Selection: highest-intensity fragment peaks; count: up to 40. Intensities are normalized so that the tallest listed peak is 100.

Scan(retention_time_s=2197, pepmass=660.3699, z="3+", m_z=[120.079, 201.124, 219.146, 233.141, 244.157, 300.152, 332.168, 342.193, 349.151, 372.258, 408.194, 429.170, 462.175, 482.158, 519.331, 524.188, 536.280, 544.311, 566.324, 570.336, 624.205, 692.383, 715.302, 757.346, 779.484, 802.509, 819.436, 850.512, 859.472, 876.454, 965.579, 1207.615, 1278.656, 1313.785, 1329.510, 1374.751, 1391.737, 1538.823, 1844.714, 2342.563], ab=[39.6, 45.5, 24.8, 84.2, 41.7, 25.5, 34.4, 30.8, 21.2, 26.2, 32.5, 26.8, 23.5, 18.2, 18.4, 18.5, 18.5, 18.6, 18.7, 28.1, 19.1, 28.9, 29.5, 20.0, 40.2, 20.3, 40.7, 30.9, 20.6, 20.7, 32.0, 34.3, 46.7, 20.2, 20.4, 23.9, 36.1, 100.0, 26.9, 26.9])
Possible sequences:
1. DLIVFLADQNAPYFKPK (99%)
Formula: C95H143N21O25 | Intensity explained: 53% | Bonds covered: 9 of 16 | Protein's organism: Homo sapiens
Matched peaks:
244.157,y2
372.258,y3
519.331,y4
850.512,y7
1207.615,y10
1278.656,y11
1391.737,y12
1538.823,y13
819.436,y14++
342.193,b3
1374.751,y12-NH3
570.336,b5-H2O
859.472,b15-H2O++
201.124,a2
300.152,int. LAD
408.194,int. PYF
429.170,int. ADQN
120.079,F immonium

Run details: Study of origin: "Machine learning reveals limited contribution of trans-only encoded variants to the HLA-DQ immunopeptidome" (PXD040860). Biological source: Homo sapiens. Experimental condition: run type: fraction series; strain: IHW09023; material: HLA-homozygous B lymphoblastoid cells; medium: RPMI with 15% fetal bovine serum and sodium pyruvate; extract: HLA-DQ-bound peptides (SPVL3 antibody affinity eluate); fraction: RP-HPLC fraction 25. Data were acquired on peptides that had not been treated with a protease. Measured on TripleTOF 5600.